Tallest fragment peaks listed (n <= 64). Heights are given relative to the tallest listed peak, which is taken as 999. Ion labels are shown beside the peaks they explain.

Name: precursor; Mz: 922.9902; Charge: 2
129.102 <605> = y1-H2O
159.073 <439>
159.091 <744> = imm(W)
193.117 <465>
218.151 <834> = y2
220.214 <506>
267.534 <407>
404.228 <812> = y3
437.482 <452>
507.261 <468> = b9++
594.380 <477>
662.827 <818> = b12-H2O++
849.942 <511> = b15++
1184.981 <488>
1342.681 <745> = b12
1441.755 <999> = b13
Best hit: C[Propionamide]RELGVNVALSEVWAK
Confidence: 0.35
Also possible: something unlisted (0.65)
Observed mass: 1843.966 Da

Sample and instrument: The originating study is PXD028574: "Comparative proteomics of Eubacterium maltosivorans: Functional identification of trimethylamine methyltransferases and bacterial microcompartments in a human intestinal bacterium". The biological material was derived from Eubacterium maltosivorans. Conditions of this sample: material: cells; medium: basal medium with 2.5 g/L peptone and 2.5 g/L yeast extract; time: late exponential phase. Proteolytic enzyme: trypsin. The mass spectrometer used was Orbitrap Exploris 480, with HCD as the fragmentation method.